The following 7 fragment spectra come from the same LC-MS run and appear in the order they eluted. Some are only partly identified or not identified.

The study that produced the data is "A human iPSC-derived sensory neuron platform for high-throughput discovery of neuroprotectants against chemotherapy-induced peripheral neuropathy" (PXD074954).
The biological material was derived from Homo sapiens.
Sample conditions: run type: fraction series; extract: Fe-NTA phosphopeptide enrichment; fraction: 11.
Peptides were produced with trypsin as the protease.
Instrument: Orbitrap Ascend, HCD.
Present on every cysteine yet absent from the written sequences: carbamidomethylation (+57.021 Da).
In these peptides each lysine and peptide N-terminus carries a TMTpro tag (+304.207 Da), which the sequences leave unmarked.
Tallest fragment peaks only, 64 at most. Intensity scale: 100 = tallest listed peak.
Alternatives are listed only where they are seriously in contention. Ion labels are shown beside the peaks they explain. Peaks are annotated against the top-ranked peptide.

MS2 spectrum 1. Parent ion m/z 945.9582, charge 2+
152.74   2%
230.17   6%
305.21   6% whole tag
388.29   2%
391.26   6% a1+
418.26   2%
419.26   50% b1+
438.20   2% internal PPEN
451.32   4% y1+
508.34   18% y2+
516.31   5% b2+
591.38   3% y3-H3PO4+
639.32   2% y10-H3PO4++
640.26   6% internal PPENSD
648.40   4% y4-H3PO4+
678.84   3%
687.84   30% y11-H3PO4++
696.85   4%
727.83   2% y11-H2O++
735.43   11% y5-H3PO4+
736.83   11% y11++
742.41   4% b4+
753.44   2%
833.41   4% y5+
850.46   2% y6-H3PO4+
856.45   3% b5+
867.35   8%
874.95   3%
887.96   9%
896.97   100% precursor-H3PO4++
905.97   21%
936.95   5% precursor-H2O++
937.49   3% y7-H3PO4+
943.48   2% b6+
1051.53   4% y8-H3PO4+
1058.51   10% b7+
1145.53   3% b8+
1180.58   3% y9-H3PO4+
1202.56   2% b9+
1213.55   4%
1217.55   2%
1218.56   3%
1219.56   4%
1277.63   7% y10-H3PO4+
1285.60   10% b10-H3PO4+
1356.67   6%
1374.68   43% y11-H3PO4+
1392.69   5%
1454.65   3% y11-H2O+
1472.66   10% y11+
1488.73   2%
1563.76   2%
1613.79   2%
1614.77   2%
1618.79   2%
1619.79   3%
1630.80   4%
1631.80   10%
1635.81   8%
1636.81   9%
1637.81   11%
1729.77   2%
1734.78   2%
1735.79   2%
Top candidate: NPPENSDSGT[Phospho]GK, firm, 98%
Modified residues: phosphorylation on T10
Residues whose order the peaks leave open: P3-E4

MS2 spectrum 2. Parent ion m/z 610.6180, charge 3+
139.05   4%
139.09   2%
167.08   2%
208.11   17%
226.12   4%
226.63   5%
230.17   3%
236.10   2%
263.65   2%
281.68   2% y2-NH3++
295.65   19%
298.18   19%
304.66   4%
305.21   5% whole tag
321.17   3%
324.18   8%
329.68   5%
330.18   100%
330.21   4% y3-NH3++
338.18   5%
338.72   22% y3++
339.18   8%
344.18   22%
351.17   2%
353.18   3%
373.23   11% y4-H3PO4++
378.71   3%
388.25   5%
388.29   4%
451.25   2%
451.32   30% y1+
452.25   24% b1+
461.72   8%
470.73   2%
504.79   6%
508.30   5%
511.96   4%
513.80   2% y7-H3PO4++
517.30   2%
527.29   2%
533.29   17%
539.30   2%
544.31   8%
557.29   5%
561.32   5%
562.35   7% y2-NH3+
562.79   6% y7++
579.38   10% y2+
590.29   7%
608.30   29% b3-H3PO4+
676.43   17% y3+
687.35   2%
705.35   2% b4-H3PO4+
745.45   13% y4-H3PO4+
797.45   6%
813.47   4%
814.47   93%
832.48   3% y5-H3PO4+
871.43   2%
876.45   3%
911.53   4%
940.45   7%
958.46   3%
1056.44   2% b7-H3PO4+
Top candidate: M[Oxidation]SS[Phospho]PPSS[Phospho]PQK, good, 85% or M[Oxidation]S[Phospho]SPPSS[Phospho]PQK, speculative, 10%
Modified residues: oxidation on M1, phosphorylation on S3 and phosphorylation on S7
Residues whose order the peaks leave open: S2-S3, P4-S7

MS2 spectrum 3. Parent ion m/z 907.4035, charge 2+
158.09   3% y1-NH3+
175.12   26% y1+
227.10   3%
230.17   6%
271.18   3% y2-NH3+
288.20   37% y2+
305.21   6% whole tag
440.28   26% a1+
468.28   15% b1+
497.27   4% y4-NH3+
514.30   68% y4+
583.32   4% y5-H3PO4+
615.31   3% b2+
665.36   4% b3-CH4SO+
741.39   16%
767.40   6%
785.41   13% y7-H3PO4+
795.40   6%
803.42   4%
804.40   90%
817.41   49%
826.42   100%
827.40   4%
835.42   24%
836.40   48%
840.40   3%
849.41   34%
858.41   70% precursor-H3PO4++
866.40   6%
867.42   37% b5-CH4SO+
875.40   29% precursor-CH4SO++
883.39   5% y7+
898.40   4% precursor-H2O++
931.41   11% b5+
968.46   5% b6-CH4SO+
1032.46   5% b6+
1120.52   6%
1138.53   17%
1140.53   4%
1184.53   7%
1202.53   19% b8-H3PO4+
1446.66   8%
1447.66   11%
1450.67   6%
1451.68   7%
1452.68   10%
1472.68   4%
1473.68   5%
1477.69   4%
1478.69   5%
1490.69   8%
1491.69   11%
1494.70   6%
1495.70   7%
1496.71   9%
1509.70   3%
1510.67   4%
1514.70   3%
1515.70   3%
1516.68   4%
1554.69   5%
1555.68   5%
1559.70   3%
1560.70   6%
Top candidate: YM[Oxidation]NSDTTS[Phospho]PELR, firm, 98%
Modified residues: oxidation on M2 and phosphorylation on S8
Residues whose order the peaks leave open: N3-D5, T7-S8, P9-E10

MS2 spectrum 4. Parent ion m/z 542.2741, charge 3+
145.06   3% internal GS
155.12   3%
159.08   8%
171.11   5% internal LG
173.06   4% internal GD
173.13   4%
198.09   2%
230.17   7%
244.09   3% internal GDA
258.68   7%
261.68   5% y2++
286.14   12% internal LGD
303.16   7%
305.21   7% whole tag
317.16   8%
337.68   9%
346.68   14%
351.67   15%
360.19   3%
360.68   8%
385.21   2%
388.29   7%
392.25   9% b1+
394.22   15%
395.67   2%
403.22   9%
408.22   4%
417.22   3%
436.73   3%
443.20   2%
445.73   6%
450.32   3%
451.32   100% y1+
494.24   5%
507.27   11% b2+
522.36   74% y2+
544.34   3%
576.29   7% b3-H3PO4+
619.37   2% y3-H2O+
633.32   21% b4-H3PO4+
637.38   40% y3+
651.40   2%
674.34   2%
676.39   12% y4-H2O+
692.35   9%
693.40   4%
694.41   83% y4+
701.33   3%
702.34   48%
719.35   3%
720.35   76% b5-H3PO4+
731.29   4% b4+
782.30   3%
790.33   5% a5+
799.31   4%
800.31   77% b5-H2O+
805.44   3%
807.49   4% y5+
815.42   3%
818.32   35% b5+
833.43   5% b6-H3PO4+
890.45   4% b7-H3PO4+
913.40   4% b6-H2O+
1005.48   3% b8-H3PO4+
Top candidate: SDS[Phospho]GSLGDAK, firm, 99%
Modified residues: phosphorylation on S3
Residues whose order the peaks leave open: S3-G4

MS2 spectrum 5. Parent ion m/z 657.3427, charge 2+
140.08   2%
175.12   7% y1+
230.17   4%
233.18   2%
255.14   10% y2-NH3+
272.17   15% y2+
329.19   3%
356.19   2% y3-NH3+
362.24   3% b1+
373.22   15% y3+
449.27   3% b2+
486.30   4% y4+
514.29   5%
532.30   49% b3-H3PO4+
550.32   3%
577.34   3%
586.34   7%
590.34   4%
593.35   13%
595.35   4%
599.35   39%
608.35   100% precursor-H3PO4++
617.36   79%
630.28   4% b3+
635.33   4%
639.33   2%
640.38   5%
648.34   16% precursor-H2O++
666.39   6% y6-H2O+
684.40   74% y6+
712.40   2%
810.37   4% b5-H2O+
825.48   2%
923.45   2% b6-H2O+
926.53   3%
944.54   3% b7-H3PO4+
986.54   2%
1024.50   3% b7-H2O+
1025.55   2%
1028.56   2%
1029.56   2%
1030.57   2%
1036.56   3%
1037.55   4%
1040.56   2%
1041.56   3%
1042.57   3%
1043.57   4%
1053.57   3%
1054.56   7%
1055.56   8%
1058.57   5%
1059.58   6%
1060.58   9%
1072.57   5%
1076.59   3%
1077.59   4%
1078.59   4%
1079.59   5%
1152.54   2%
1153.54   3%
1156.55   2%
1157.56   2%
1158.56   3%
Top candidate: GST[Phospho]PTLTPR, firm, 99%
Modified residues: phosphorylation on T3
Residues whose order the peaks leave open: P4-T5

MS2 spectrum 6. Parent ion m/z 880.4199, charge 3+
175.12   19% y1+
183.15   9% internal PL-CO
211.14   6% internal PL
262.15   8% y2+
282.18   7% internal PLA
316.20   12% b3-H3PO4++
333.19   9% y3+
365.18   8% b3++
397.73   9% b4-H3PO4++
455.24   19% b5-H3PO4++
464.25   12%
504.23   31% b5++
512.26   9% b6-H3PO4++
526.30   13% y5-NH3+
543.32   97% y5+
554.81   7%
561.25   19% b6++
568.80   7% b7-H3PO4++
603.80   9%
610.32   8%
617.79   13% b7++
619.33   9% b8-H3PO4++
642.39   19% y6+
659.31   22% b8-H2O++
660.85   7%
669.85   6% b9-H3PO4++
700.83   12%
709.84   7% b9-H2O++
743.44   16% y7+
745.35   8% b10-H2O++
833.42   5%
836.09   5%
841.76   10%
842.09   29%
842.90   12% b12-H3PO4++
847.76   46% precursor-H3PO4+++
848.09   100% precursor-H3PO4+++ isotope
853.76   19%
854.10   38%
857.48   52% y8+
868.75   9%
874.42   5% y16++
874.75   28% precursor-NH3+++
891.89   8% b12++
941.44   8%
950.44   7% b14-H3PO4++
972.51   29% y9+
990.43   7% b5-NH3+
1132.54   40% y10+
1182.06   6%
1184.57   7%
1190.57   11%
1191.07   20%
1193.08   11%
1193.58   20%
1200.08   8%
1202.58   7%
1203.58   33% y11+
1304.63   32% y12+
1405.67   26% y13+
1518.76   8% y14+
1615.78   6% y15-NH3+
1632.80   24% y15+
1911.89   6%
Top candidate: T[Phospho]RSYDNLTTACDNTVPLASR, fair, 75% or TRS[Phospho]YDNLTTACDNTVPLASR, speculative, 25%

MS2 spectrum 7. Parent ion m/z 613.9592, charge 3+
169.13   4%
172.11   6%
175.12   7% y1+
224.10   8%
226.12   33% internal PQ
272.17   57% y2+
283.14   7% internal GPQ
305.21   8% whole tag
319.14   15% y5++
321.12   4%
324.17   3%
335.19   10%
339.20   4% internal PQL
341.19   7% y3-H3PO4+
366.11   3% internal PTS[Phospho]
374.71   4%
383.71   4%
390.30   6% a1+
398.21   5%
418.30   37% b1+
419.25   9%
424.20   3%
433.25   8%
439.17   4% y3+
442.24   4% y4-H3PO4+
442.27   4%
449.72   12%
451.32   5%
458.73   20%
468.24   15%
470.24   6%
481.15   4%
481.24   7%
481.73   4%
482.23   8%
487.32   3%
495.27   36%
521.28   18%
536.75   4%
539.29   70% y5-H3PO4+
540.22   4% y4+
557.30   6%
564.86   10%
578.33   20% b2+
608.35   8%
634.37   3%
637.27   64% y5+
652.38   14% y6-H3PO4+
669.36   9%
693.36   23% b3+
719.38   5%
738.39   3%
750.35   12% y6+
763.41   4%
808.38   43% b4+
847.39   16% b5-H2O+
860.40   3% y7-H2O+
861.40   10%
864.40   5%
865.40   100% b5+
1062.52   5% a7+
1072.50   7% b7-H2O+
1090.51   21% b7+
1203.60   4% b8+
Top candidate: LCDDGPQLPTS[Phospho]PR, firm, 99%
Modified residues: phosphorylation on S11
Residues whose order the peaks leave open: P6-Q7